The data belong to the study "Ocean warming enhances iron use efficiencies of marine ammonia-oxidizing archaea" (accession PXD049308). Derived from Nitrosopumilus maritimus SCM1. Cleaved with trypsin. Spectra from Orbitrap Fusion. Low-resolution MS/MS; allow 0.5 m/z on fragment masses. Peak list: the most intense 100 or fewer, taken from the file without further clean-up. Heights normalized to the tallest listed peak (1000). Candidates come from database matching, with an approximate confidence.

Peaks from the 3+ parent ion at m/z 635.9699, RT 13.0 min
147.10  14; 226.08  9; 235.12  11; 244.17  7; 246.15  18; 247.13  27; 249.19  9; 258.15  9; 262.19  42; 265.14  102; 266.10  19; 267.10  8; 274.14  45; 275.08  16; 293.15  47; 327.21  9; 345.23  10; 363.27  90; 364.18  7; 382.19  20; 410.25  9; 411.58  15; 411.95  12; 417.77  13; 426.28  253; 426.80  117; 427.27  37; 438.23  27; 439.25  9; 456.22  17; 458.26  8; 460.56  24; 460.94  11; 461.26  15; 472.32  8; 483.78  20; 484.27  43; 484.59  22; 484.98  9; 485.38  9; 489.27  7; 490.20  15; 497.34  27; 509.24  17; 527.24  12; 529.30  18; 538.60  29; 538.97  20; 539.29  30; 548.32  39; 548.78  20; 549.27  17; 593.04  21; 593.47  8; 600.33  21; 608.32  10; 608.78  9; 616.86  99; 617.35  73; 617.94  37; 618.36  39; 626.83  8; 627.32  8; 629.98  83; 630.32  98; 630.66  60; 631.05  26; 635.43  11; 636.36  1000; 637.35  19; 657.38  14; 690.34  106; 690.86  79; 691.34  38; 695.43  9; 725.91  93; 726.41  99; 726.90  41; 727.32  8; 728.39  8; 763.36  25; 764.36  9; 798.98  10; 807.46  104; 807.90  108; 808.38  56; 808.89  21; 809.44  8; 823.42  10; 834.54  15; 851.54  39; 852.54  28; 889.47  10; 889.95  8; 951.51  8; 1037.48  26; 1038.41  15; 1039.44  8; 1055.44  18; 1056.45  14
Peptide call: EYYAFHEDPTRPQPR [0.99]
PTMs: none; Elemental formula: C86H120N24O26; Calculated mass: 1904.8806 Da; Cleavages seen: 10 of 14; Species: Nitrosopumilus maritimus; Neutral mass: 1904.888 Da; Stretches of unproven order: P9-T10, P12-R15
Peak annotations: a2 (265.14), b2 (293.15), y7 2+ (426.28), b3-H2O (438.23), b3-H2O isotope (439.25), b3 (456.22), y8 2+ (483.78), y12 3+ (484.59), y4 (497.34), b4-H2O (509.24), b4 (527.24), y9 2+ (548.32), y14 3+ (593.04), y10 2+ (616.86), b10 2+ (627.32), parent-H2O 3+ (630.32), y11 2+ (690.34), y12 2+ (725.91), y13 2+ (807.46), y7 (851.54), b8-H2O (1037.48), b8-H2O isotope (1038.41), b8 (1055.44), b8 isotope (1056.45)